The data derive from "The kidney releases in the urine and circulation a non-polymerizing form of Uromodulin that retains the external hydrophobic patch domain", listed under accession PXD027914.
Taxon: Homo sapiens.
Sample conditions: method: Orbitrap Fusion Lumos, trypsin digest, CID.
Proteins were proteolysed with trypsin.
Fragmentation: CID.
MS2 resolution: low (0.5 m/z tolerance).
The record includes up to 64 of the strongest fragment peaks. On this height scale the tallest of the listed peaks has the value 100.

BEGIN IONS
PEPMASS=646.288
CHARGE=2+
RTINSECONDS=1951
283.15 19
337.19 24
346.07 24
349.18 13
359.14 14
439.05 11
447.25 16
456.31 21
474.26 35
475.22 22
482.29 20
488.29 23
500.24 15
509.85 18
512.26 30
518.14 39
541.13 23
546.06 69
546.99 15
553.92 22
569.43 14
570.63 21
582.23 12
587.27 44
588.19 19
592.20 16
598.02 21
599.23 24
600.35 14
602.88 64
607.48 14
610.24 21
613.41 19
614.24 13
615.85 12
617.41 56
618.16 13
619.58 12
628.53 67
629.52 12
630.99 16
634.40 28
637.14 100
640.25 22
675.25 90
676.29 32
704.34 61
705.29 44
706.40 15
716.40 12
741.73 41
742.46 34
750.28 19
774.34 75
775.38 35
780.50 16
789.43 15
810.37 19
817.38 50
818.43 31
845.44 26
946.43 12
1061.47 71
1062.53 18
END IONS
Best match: TEDTAVYYCAR
Conf.: almost certain
Mods: none; Cleavages seen: 7 of 10; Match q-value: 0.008; Species: Homo sapiens; Order not shown by the fragments: T1-E2, C9-R11
Matched peaks: b3 at 346.07 | y3 at 349.18 | b4 at 447.25 | b5-H2O at 500.24 | y4 at 512.26 | b5 at 518.14 | b6-H2O at 599.23 | b6 at 617.41 | precursor-H2O^2 at 637.14 | y5 at 675.25 | y5 13C at 676.29 | y6 at 774.34 | y6 13C at 775.38 | y7 at 845.44 | y8 at 946.43 | y9 at 1061.47 | y9 13C at 1062.53